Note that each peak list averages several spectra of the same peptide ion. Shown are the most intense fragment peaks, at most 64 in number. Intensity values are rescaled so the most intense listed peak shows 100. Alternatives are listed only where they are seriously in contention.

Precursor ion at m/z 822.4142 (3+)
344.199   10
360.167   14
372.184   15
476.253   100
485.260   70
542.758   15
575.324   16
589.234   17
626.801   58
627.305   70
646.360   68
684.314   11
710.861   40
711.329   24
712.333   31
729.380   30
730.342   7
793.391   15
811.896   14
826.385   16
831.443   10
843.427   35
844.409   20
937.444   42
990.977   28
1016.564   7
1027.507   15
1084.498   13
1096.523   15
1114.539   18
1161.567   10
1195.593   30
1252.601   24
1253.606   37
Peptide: LSAAAAPFNPSSVPAFGSM(+15.99)AVPGFR (0.99)
Mods: oxidation on M19 | Formula: C112H169N29O32S | Theoretical neutral mass: 2464.2209 Da | Matched intensity: 76% | Backbone bonds with an ion: 12 of 24 | Order not shown by the fragments: L1-A6, P7-F8, P10-S11, P14-A15, G17-S18, P22-R25
Fragment matches: {"y4": 476.25, "b6": 485.26, "y12++ 13C": 627.31, "y6": 646.36, "y12++": 626.80, "y9": 937.44, "b9": 843.43, "b8": 729.38, "b13-H2O": 1195.59, "y19++": 990.98, "y14-NH3++": 711.33, "y12": 1252.60, "b12": 1114.54, "b9-NH3": 826.39, "y5": 575.32, "b12-H2O": 1096.52, "b11": 1027.51, "y7": 793.39, "y10++": 542.76, "y16++": 811.90, "y10": 1084.50}

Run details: Sample organism: Zea mays. The fragmentation method was CID.